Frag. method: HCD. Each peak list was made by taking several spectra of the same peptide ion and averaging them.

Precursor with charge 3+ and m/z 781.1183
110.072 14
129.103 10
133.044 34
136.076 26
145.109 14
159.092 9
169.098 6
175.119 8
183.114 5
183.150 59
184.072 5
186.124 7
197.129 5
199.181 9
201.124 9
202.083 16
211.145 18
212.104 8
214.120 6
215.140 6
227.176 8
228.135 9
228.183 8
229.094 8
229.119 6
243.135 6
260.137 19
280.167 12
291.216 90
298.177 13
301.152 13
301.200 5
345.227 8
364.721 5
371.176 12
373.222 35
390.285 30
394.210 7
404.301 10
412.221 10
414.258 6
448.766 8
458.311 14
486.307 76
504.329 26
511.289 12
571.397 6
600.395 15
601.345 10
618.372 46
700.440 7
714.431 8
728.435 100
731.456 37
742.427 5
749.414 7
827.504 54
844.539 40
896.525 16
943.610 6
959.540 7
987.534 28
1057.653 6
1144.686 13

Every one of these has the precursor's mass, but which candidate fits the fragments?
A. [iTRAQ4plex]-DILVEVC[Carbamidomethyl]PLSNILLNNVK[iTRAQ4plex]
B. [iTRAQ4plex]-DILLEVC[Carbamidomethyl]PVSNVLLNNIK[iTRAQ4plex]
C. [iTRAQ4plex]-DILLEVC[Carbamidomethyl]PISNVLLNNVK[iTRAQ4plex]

Answer: C, [iTRAQ4plex]-DILLEVC[Carbamidomethyl]PISNVLLNNVK[iTRAQ4plex]. How many b and y ions does each candidate match? 10 for A, 8 for B and 15 for C.

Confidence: 99%
Matched peaks:
* 291.216 = y1
* 390.285 = y2
* 504.329 = y3
* 618.372 = y4
* 731.456 = y5
* 844.539 = y6
* 943.610 = y7
* 1057.653 = y8
* 1144.686 = y9
* 260.137 = b1
* 373.222 = b2
* 486.307 = b3
* 728.435 = b5
* 827.504 = b6
* 987.534 = b7
* 601.345 = y4-NH3
* 714.431 = y5-NH3
* 414.258 = y6-NH3(2+)
* 749.414 = y12-NH3(2+)
* 345.227 = a2
* 458.311 = a3
* 700.440 = a5
* 959.540 = a7
* 183.114 = internal IS-H2O
* 183.150 = internal PI-CO
* 184.072 = internal SN-H2O
* 186.124 = internal NV-CO
* 199.181 = internal IL-CO
* 201.124 = internal IS
* 202.083 = internal SN
* 211.145 = internal PI
* 214.120 = internal NV
* 215.140 = internal LE-CO
* 227.176 = internal IL
* 228.135 = internal LN
* 229.094 = internal NN
* 229.119 = internal EV
* 243.135 = internal LE
* 280.167 = internal PIS-H2O
* 298.177 = internal PIS
* 301.152 = internal SNV
* 371.176 = internal C[Carbamidomethyl]PI
* 412.221 = internal PISN
* 511.289 = internal PISNV
* 133.044 = imm. C(cam)
* 145.109 = whole tag